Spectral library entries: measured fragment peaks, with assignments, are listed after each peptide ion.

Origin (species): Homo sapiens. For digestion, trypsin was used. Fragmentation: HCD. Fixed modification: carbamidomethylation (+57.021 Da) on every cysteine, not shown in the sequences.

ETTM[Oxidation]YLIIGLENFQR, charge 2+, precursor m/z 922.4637
1365.752 (14) "y11"
1202.683 (26) "y10"
1175.637 (1)
1175.153 (3)
1138.602 (4)
1089.601 (57) "y9"
976.517 (80) "y8"
959.486 (1) "y8-17"
890.466 (2) "precursor-64^2+"
868.406 (5) "b7"
863.434 (100) "y7"
850.392 (7) "b7-18"
846.407 (4) "y7-17"
832.397 (3)
806.410 (11) "y6"
804.409 (2) "b7-64"
786.401 (3)
755.325 (10) "b6"
737.315 (21) "b6-18"
727.327 (3) "a6"
719.304 (5)
709.318 (2)
707.365 (2)
695.342 (1)
693.330 (17) "y5"
691.324 (4) "b6-64"
673.314 (2)
642.241 (6) "b5"
638.316 (2)
624.232 (24) "b5-18"
614.246 (2) "a5"
608.294 (3)
606.221 (5)
597.334 (5)
596.236 (9)
580.302 (1)
578.235 (4)
564.287 (16) "y4"
547.249 (3)
537.276 (2)
525.235 (6) "internal TM[Oxidation]YL"
507.229 (1)
497.239 (2)
479.178 (2) "b4"
461.168 (22) "b4-18"
450.245 (3) "y3"
443.156 (12)
425.146 (2)
424.189 (6) "internal M[Oxidation]YL"
412.149 (7) "internal TM[Oxidation]Y"
398.165 (2)
394.143 (2) "internal TM[Oxidation]Y-18"
369.174 (2)
351.165 (2)
314.135 (6) "b3-18"
311.106 (4) "internal M[Oxidation]Y"
303.176 (3) "y2"
296.124 (1)
288.201 (3)
277.152 (2) "internal YL"
249.159 (2) "internal YL-28"
249.088 (5) "internal TM[Oxidation]"
175.118 (5) "y1"
136.075 (1) "immonium Y"
Assignment confidence: 99%

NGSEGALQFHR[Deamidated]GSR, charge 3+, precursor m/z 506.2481
888.445 (39) "y7"
871.426 (17) "y7-17"
845.443 (17)
775.444 (24)
770.419 (17)
760.391 (65) "y6"
743.364 (18) "y6-17"
717.380 (20)
706.842 (24)
701.850 (22) "y13^2+"
680.847 (15)
680.345 (14)
678.307 (36)
673.340 (35) "y12^2+"
664.825 (19) "y12-17^2+"
651.834 (19)
642.352 (15)
630.327 (46) "y11^2+ iso1"
629.823 (46) "y11^2+"
621.321 (41) "y11-18^2+ iso1"
620.822 (35) "y11-18^2+"
613.317 (54) "y5"
612.302 (15)
608.319 (14)
599.314 (20)
596.295 (17) "y5-17"
570.317 (31)
565.301 (100) "y10^2+"
556.790 (38) "y10-17^2+"
544.304 (35)
543.798 (33)
536.794 (27) "y9^2+"
517.278 (17)
501.272 (59) "y8^2+"
497.285 (27)
494.904 (20)
494.574 (18)
488.899 (20)
488.569 (17)
482.894 (14)
479.769 (16)
476.261 (31) "y4"
464.963 (18)
444.728 (23) "y7^2+"
436.217 (23) "y7-17^2+"
435.724 (15) "y7-18^2+"
433.254 (18)
380.698 (19) "y6^2+"
356.207 (21)
319.176 (56) "y3"
258.111 (17) "internal EGA"
256.094 (17)
242.151 (28) "internal LQ"
242.079 (19) "b3-17"
241.095 (21) "b3-18"
237.136 (16)
225.052 (19)
224.068 (20)
197.130 (15)
175.120 (25) "y1"
172.073 (57) "b2"
144.078 (29) "a2"
127.052 (21)
110.073 (14) "immonium H"
Assignment confidence: 99%